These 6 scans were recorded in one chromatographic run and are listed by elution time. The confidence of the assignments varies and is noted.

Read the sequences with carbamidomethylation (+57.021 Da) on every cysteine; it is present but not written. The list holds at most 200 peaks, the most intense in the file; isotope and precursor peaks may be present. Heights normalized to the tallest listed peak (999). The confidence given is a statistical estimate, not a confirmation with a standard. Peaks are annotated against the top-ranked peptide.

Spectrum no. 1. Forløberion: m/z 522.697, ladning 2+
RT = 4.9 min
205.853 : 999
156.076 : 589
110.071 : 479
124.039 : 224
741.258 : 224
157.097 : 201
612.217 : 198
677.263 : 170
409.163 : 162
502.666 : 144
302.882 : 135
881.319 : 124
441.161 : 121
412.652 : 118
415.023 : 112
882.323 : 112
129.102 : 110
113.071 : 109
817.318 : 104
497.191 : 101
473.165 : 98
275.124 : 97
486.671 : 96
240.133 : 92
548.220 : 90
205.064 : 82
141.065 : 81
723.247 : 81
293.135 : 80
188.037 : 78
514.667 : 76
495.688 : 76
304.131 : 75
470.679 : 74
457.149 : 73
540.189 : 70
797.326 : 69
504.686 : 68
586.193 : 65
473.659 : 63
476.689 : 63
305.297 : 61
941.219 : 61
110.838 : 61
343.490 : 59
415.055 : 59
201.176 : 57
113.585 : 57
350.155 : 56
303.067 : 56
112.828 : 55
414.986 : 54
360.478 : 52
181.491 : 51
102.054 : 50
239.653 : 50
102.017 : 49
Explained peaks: 102.054 [imm(E)] | 110.071 [imm(H)] | 129.102 [a2] | 156.076 [y1] | 157.097 [b2] | 240.133 [b3-64] | 275.124 [y2-18] | 293.135 [y2] | 304.131 [b3] | 350.155 [y3] | 441.161 [y8-64^2] | 457.149 [int(DM[Oxidation]GH)] | 473.165 [y8^2] | 497.191 [y4] | 548.220 [y5-64] | 612.217 [y5] | 677.263 [y6-64] | 723.247 [y6-18] | 741.258 [y6] | 881.319 [y8-64] | 882.323 [y8-64+i]
Shortlist:
1) VGM[Oxidation]EDM[Oxidation]GHH: very high, 99%

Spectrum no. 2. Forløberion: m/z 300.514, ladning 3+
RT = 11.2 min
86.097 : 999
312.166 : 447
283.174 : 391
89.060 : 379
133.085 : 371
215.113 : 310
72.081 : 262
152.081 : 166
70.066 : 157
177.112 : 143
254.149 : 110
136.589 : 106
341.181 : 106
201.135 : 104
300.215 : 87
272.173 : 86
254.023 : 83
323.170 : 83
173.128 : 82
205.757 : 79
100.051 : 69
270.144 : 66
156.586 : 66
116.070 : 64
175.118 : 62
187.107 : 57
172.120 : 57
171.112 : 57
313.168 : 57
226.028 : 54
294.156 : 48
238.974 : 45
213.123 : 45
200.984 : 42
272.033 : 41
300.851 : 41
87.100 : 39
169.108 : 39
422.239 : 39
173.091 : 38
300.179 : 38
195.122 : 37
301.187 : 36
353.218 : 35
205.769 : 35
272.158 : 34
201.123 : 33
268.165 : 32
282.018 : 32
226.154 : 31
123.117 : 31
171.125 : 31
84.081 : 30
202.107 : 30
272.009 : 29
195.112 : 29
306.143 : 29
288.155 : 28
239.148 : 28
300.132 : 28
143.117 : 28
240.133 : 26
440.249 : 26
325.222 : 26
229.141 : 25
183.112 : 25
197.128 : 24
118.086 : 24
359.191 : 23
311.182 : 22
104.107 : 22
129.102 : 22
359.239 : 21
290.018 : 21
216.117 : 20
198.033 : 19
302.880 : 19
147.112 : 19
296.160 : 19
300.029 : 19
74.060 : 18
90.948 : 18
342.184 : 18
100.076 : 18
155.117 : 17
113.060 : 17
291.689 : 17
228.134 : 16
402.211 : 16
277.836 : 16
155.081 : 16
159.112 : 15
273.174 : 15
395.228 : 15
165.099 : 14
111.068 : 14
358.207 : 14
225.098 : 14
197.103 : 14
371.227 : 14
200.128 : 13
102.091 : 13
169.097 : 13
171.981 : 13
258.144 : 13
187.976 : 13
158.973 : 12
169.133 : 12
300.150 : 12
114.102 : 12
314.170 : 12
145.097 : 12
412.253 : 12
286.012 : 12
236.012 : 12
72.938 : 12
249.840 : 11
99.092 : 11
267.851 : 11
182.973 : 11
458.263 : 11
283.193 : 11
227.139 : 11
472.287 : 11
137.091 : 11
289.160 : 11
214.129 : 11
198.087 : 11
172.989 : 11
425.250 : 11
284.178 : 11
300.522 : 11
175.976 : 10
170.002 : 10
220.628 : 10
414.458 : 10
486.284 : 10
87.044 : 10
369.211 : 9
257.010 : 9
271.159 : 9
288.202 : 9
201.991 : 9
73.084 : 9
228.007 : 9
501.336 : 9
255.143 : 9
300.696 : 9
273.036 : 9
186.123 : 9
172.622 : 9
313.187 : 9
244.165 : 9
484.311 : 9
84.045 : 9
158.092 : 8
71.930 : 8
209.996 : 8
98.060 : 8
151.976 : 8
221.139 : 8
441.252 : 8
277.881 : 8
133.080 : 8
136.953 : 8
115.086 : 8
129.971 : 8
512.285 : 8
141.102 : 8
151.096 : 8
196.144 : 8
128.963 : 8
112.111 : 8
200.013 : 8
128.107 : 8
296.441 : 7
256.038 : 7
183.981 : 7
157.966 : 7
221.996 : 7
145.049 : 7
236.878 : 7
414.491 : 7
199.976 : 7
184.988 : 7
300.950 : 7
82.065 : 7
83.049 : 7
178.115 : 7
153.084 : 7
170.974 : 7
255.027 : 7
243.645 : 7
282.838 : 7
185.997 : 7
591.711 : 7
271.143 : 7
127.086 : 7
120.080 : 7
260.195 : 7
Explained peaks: 70.066 [imm(P)] | 72.081 [imm(V)] | 73.084 [imm(V)+i] | 74.060 [imm(T)] | 86.097 [imm(L/I)] | 87.100 [imm(L/I)+i] | 136.589 [y2^2] | 137.091 [y2^2+i] | 156.586 [y3-17^2] | 158.092 [y1-17] | 165.099 [y3^2] | 175.118 [y1] | 240.133 [b3-18] | 255.143 [y2-17] | 258.144 [b3] | 272.173 [y2] | 273.174 [y2+i] | 311.182 [y3-18] | 312.166 [y3-17] | 313.168 [y3-17+i] | 313.187 [y6-17^2] | 314.170 [y3-17+2i] | 353.218 [b4-18] | 371.227 [b4] | 484.311 [b5] | 512.285 [y5-17]
Shortlist:
1) GTVLLSGPR: moderate, 70%

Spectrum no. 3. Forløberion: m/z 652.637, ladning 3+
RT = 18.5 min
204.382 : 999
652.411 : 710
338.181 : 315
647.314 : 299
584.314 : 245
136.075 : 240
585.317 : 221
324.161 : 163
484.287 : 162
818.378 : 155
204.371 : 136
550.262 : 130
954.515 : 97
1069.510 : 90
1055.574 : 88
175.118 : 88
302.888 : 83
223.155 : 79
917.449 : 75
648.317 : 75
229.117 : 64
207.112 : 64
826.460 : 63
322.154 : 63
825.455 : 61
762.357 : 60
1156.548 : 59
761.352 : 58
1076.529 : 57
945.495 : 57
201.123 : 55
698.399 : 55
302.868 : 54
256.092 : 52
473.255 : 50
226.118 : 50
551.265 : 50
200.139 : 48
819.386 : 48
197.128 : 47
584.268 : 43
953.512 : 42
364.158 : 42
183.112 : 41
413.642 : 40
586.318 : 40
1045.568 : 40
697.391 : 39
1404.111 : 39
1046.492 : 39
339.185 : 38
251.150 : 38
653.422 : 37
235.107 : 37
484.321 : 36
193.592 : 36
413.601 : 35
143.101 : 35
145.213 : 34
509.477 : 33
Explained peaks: 136.075 [imm(Y)] | 175.118 [y1] | 201.123 [a2] | 229.117 [b2] | 324.161 [y5^2] | 338.181 [y2] | 339.185 [y2+i] | 550.262 [y4] | 551.265 [y4+i] | 647.314 [y5] | 648.317 [y5+i] | 761.352 [y6] | 818.378 [y7] | 819.386 [y7+i] | 917.449 [y8] | 1046.492 [y9]
Shortlist:
1) IDSAATSTYEVGNPPDYR: very high, 99%

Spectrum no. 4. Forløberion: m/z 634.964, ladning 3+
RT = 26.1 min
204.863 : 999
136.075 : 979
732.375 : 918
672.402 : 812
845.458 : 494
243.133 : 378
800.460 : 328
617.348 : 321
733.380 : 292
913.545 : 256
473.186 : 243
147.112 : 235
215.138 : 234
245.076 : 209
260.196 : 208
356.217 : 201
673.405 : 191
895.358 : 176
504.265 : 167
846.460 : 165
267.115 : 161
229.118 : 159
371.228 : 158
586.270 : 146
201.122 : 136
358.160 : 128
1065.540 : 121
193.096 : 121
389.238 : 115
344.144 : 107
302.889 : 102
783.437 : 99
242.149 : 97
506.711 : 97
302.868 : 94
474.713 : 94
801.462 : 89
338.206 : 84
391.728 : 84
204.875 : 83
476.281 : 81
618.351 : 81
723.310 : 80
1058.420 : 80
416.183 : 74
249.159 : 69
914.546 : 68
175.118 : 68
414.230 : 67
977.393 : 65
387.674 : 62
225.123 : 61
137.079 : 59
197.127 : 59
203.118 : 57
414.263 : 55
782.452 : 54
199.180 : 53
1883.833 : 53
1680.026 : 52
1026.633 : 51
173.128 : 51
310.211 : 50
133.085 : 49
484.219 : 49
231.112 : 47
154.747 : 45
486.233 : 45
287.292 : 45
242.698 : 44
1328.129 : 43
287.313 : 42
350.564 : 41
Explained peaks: 136.075 [imm(Y)] | 137.079 [imm(Y)+i] | 147.112 [y1] | 231.112 [b2-64] | 260.196 [y2] | 267.115 [a2] | 344.144 [int(DLD)] | 358.160 [int(LDE)] | 371.228 [y3-18] | 389.238 [y3] | 414.230 [y7-18^2] | 473.186 [int(DLDE)] | 504.265 [y4] | 617.348 [y5] | 618.351 [y5+i] | 723.310 [b6] | 732.375 [y6] | 733.380 [y6+i] | 845.458 [y7] | 846.460 [y7+i] | 895.358 [b8] | 1058.420 [b9] | 1065.540 [y9]
Shortlist:
1) M[Oxidation]FDKNADGYIDLDELK: very high, 99%

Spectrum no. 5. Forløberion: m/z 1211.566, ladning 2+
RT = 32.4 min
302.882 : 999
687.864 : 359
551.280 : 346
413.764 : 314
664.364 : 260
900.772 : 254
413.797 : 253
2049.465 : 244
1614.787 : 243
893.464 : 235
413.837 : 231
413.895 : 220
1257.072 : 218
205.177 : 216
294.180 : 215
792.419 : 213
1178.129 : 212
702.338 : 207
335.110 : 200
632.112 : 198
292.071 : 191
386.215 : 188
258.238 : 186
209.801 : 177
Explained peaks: 294.180 [y2] | 551.280 [y4] | 664.364 [y5] | 792.419 [y6] | 893.464 [y7]
Shortlist:
1) IEGGSSNVFSM[Oxidation]FEQTQIQEFK: high, 90%

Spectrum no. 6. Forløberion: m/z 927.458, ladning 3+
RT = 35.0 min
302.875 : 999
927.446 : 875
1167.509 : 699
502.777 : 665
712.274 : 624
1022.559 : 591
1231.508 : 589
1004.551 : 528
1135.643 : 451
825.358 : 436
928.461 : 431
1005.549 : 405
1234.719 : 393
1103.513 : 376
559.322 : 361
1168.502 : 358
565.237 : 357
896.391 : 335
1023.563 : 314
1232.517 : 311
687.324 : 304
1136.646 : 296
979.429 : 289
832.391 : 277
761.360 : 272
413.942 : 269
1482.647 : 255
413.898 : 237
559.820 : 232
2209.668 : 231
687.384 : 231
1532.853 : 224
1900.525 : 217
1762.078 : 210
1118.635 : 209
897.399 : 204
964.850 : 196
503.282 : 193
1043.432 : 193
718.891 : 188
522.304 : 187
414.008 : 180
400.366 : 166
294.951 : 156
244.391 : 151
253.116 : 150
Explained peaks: 502.777 [b11-18^2] | 503.282 [b11-18^2+i] | 522.304 [b5] | 559.322 [b12-18^2] | 559.820 [b12-18^2+i] | 565.237 [y4] | 712.274 [y5] | 718.891 [b15^2] | 761.360 [y6-64] | 825.358 [y6] | 832.391 [y7-64] | 896.391 [y7] | 897.399 [y7+i] | 979.429 [y8-64] | 1004.551 [b11-18] | 1005.549 [b11-18+i] | 1022.559 [b11] | 1023.563 [b11+i] | 1043.432 [y8] | 1135.643 [b12] | 1136.646 [b12+i] | 1167.509 [y10-64] | 1231.508 [y10] | 1232.517 [y10+i] | 1234.719 [b13] | 1482.647 [y13-64]
Shortlist:
1) LGTLHGGLTATLVDSISTM[Oxidation]ALM[Oxidation]CTER: high, 90%

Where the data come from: Organism: Mus musculus. Conditions of this sample: genotype: wild type; treatment: anti-MCCA antibody pull-down. Digestion of the proteins employed trypsin. The mass spectrometer used was Q Exactive, with HCD as the fragmentation method.